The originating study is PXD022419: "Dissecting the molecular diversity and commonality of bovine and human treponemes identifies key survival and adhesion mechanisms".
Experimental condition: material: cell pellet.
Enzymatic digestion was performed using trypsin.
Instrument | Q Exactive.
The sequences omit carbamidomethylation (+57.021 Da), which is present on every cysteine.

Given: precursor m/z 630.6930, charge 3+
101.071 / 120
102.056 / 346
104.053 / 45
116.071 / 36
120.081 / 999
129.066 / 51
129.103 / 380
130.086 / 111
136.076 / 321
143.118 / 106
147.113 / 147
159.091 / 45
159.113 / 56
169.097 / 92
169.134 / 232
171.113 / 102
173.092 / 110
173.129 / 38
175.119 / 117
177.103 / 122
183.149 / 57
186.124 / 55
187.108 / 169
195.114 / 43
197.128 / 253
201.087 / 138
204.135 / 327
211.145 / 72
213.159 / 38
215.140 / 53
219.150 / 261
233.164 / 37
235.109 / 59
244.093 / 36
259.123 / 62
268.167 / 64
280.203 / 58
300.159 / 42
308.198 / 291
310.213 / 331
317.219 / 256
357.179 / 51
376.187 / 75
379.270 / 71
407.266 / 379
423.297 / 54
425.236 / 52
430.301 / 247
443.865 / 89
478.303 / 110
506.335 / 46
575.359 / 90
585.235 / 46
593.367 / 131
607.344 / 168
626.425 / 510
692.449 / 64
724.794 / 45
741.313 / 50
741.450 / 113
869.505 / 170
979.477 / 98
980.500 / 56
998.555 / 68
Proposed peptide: VSVPPLVAEEGADPVLLGK
Probability: 0.99
Close rivals: none
Elemental formula: C86H144N20O27
Theoretical neutral mass: 1889.0510 Da
Share of listed intensity explained: 52%
Backbone bonds with an ion: 10 of 18
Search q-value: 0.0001
Measured neutral mass: 1889.057 Da
Ion assignments: 102.056 (Imm-E), 129.103 (y1-18), 130.086 (y1-17), 147.113 (y1), 159.113 (y3^2), 169.097 (b2-18), 186.124 (y2-18), 187.108 (b2), 204.135 (y2), 244.093 (internal GAD), 268.167 (b3-18), 308.198 (internal PPL), 310.213 (internal PLV), 317.219 (y3), 407.266 (internal VPPL), 423.297 (internal PVLL), 430.301 (y4), 478.303 (internal PPLVA), 575.359 (b6-18), 593.367 (b6), 607.344 (internal PPLVAE), 626.425 (y6), 741.450 (y7), 869.505 (y9), 998.555 (y10)